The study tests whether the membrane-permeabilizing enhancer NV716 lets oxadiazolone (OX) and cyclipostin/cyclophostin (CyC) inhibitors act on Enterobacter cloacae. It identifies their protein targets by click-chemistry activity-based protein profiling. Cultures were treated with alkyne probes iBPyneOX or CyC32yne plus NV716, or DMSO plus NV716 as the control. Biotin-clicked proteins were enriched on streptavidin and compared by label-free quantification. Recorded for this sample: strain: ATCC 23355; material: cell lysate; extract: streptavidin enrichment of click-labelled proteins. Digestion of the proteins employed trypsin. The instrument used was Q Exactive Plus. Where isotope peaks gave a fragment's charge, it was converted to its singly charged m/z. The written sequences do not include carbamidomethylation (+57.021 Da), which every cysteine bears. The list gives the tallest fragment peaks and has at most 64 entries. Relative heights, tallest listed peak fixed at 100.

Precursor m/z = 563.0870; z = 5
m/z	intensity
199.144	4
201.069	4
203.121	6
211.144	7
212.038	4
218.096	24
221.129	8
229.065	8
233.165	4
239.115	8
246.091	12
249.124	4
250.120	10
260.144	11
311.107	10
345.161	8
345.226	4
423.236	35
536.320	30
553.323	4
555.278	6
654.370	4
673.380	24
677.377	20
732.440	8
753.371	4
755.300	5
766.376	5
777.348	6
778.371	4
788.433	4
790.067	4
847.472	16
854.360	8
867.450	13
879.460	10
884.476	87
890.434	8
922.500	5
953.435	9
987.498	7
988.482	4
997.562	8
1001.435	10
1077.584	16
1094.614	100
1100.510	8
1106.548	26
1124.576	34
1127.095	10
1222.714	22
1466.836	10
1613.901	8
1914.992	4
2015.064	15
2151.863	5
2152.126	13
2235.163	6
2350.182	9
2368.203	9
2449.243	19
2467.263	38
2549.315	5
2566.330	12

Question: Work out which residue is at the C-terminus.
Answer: Arginine, R.

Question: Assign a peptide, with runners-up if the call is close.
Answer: NMVVDTHTANDFIMKPLPNHLFTR (confidence 99%)

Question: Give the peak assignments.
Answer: 423.236 -> y3 | 536.320 -> y4 | 673.380 -> y5 | 884.476 -> y7 | 997.562 -> y8 | 1094.614 -> y9 | 1222.714 -> y10 | 677.377 -> y11^2+ | 1466.836 -> y12 | 1613.901 -> y13 | 2015.064 -> y17 | 2152.126 -> y18 | 1127.095 -> y19^2+ | 2368.203 -> y20 | 790.067 -> y20^3+ | 2467.263 -> y21 | 2566.330 -> y22 | 246.091 -> b2 | 345.161 -> b3 | 867.450 -> y7-17 | 1077.584 -> y9-17 | 2235.163 -> y19-18 | 2350.182 -> y20-18 | 2449.243 -> y21-18 | 2549.315 -> y22-17 | 229.065 -> b2-17 | 218.096 -> a2 | 199.144 -> int VV | 211.144 -> int PL | 221.129 -> int FT-28 | 239.115 -> int TH | 249.124 -> int FT | 260.144 -> int MK

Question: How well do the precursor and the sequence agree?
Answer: The error is -0.4 ppm, given a calculated m/z of 563.0872.

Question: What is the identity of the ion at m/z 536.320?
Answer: m/z 536.320, ion y4, the last 4 residues (LFTR), charge 1+.